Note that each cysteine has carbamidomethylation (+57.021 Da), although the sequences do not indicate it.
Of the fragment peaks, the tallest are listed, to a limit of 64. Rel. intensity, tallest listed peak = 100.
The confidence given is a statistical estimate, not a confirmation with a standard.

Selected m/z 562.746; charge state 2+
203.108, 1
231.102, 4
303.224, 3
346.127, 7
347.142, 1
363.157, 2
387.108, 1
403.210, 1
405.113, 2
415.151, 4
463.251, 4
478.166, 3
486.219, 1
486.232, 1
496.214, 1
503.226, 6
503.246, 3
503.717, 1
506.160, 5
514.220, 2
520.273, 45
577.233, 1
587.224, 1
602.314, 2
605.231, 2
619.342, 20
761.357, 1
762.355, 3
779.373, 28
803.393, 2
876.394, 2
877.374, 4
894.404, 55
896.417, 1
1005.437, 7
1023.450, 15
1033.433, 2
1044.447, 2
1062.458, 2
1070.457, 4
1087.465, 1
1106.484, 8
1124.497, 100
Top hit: TEDCVGCKR - 0.99
Formula: C42H73N15O17S2; Calculated monoisotopic mass: 1123.4750 Da; Explained intensity: 89%; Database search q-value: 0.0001; Taxon: Arabidopsis thaliana; Order not fixed by the main ion series: C7-R9
Marked peaks:
203.108, 1 = a2
231.102, 4 = b2
303.224, 3 = n/a
346.127, 7 = b3
347.142, 1 = n/a
363.157, 2 = n/a
387.108, 1 = n/a
403.210, 1 = n/a
405.113, 2 = EDC internal
415.151, 4 = n/a
463.251, 4 = y3
478.166, 3 = a4
486.219, 1 = n/a
486.232, 1 = n/a
496.214, 1 = n/a
503.226, 6 = y8-H2O++
503.246, 3 = y4-NH3
503.717, 1 = y8-NH3++
506.160, 5 = b4
514.220, 2 = n/a
520.273, 45 = y4
577.233, 1 = a5
587.224, 1 = b5-H2O
602.314, 2 = y5-NH3
605.231, 2 = b5
619.342, 20 = y5
761.357, 1 = n/a
762.355, 3 = y6-NH3
779.373, 28 = y6
803.393, 2 = n/a
876.394, 2 = y7-H2O
877.374, 4 = y7-NH3
894.404, 55 = y7
896.417, 1 = n/a
1005.437, 7 = y8-H2O
1023.450, 15 = y8
1033.433, 2 = n/a
1044.447, 2 = n/a
1062.458, 2 = n/a
1070.457, 4 = n/a
1087.465, 1 = n/a
1106.484, 8 = n/a
1124.497, 100 = parent

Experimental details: The sample is from Arabidopsis thaliana. Sample conditions: material: seedlings; time: 10 days; extract: anti-GFP immunoprecipitation. The protein sample was treated with trypsin for digestion. How were the spectra acquired? On timsTOF Pro, using CID.